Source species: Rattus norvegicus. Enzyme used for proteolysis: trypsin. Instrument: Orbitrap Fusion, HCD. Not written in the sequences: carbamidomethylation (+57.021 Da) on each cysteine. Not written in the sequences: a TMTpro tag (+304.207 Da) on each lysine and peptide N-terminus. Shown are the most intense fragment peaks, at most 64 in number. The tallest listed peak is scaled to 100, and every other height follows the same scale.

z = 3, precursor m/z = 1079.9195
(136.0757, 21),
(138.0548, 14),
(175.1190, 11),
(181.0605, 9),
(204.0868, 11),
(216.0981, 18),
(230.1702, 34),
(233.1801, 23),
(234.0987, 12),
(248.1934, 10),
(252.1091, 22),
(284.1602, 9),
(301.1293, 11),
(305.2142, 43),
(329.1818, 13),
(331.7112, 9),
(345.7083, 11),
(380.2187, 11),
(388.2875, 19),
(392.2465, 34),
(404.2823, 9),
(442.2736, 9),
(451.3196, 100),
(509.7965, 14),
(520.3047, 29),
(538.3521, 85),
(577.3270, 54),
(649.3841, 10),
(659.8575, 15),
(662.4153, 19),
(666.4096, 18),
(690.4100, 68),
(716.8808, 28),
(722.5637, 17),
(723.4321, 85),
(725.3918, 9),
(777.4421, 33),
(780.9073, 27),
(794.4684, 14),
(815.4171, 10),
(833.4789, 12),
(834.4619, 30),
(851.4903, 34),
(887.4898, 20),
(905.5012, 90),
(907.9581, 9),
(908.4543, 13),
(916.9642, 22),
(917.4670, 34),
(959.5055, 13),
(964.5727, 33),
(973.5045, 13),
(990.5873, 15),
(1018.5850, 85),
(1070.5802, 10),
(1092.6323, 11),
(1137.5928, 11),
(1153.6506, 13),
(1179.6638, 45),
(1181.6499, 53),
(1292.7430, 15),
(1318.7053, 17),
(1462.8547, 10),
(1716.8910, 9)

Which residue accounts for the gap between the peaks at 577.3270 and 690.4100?
Difference 113.0830, in line with leucine or isoleucine (L/I) (residue mass 113.0841).

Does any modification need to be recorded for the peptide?
No.

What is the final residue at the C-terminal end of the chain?
Lysine, symbol K.

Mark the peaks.
451.3196 y1, 538.3521 y2, 666.4096 y3, 723.4321 y4, 851.4903 y5, 964.5727 y6, 1092.6323 y7, 1179.6638 y8, 1292.7430 y9, 1462.8547 y11, 392.2465 b1, 520.3047 b2, 577.3270 b3, 690.4100 b4, 777.4421 b5, 905.5012 b6, 1018.5850 b7, 1181.6499 b8, 1318.7053 b9, 659.8575 b9(2+), 716.8808 b10(2+), 780.9073 b11(2+), 916.9642 b14(2+), 973.5045 b15(2+), 1137.5928 b18(2+), 649.3841 y3-NH3, 833.4789 y5-H2O, 834.4619 y5-NH3, 887.4898 b6-H2O, 815.4171 b12-H2O(2+), 907.9581 b14-H2O(2+), 908.4543 b14-NH3(2+), 662.4153 a4, 990.5873 a7, 1153.6506 a8, 216.0981 SQ internal, 252.1091 HN internal, 301.1293 YH internal, 329.1818 LSQ internal, 136.0757 Imm-Y, 305.2142 intact tag, 917.4670 b14(2+)+i

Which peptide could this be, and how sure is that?
SQGLSQLYHNQSQGLLSQLQGQSK (confidence 99%)

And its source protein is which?
Eukaryotic translation initiation factor 4 gamma 2 (Eif4g2, A0ABZ3NNC4), residues 431 to 454 (not unique: other genes encoding it, 3).